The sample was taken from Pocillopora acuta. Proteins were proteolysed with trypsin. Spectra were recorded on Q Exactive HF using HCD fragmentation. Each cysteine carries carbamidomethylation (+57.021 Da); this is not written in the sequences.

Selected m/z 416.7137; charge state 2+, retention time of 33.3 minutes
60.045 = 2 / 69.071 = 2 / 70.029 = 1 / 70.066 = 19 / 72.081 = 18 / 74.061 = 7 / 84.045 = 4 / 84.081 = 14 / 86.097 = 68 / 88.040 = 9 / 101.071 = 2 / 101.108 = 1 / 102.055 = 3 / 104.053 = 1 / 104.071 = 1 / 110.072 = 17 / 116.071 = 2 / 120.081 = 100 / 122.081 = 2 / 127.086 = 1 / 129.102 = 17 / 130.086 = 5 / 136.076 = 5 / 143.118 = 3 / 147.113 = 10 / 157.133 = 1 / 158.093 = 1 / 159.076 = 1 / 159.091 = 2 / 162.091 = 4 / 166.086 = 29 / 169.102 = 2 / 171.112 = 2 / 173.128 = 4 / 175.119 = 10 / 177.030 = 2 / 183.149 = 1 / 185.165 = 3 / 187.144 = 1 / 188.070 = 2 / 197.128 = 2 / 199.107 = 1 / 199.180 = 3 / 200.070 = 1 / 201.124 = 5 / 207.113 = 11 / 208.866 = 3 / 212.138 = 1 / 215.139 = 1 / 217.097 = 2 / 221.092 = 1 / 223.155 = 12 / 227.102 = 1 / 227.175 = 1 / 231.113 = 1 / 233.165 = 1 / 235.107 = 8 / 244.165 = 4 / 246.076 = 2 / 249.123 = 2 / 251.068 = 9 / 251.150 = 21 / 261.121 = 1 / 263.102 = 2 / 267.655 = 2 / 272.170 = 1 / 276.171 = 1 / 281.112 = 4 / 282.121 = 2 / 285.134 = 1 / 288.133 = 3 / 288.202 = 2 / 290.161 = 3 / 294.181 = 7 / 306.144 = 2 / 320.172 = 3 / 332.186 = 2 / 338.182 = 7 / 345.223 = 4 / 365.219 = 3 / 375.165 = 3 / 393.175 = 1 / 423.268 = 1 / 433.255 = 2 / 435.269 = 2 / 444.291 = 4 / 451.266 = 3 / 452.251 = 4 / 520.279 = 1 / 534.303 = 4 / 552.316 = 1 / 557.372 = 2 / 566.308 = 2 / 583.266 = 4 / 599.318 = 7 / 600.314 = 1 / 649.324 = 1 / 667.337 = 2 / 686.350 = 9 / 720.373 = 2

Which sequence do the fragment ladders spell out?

Precursor: m/z 416.7137; charge: 2+; neutral mass: 831.413 Da.

Start at 1.007 (a proton) and follow the b series from the N-terminus:
b2 251.150: +250.143 = a gap that may be H + L/I (this step gives no order)
b3 338.182: +87.032 = S
b4 451.266: +113.084 = L/I
b5 552.316: +101.050 = T
b6 667.337: +115.021 = D
From the final b ion to the whole peptide (MH+ minus water): 147.07 = F

From these steps alone: <gap 250.143>SLTDF. Mass does not tell L from I, so L stands for either.

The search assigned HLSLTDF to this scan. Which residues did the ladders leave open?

250.143: HL, 250.143 by calculation
The whole peptide comes to 831.413 Da, against 831.413 measured.

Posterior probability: 90%
Assigned peaks: 60.05: immonium S, 74.06: immonium T, 86.10: immonium L/I, 88.04: immonium D, 110.07: immonium H, 120.08: immonium F, 166.09: y1, 173.13: internal LS-CO, 187.14: internal LT-CO, 197.13: internal LT-H2O, 201.12: internal LS, 215.14: internal LT, 223.16: a2, 251.15: b2, 263.10: y2-H2O, 267.66: b5-H2O++, 281.11: y2, 320.17: b3-H2O, 338.18: b3, 423.27: a4, 433.26: b4-H2O, 451.27: b4, 534.30: b5-H2O, 552.32: b5, 649.32: b6-H2O, 667.34: b6